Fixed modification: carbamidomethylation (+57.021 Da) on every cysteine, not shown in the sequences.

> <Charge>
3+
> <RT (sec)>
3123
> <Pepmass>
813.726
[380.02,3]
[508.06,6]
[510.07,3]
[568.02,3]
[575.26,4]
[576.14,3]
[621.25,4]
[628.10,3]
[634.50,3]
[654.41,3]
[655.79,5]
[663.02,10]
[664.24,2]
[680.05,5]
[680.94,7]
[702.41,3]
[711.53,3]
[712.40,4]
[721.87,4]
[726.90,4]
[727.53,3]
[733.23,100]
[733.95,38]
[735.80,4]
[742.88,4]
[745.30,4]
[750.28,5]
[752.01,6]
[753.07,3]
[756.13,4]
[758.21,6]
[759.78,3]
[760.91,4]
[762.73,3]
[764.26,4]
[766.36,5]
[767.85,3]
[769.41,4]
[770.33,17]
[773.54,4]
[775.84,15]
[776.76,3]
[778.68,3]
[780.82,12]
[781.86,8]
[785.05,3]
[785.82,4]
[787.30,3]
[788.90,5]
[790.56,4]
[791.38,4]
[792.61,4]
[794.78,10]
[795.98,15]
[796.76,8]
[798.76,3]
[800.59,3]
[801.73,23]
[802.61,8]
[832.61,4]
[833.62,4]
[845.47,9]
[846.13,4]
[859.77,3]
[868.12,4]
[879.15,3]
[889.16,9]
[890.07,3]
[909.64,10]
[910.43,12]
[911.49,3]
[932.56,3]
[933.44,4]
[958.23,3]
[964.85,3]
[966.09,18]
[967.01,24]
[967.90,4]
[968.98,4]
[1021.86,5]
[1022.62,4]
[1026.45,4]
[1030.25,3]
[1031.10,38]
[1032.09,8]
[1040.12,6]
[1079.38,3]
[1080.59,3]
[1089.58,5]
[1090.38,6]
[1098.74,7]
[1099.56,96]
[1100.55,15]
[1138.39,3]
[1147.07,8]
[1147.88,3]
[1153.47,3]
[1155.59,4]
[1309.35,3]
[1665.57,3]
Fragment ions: 889.16 y_8, 680.94 y_12++, 780.82 y_14++ +AE, 845.47 y_15++ +E, 909.64 y_16++ +E, 1031.10 y_18++ +EL, 1099.56 y_19++ +H, 621.25 b_5, 750.28 b_6 +E, 1079.38 b_9 +EAE, 775.84 b_13++, 1040.12 b_18++, 1089.58 b_19++ +V, 1147.07 b_20++ +N(+0.98), 933.44 b_8-NH3, 733.23 b_6-NH3 or y_19+++, 890.07 y_8 13C
Shortlist:
- IQHELEEAEERADIAESQVN(+0.98)K	45%
- LQHELEEAEERADIAESQVN(+0.98)K	45%
- IQHELEEAEERADIAESQ(+0.98)VNK	5%
Neutral mass: 2438.156 Da

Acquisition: Proteolysis: trypsin. The fragmentation method was CID. The fragment scans are low resolution (about ±0.5 m/z).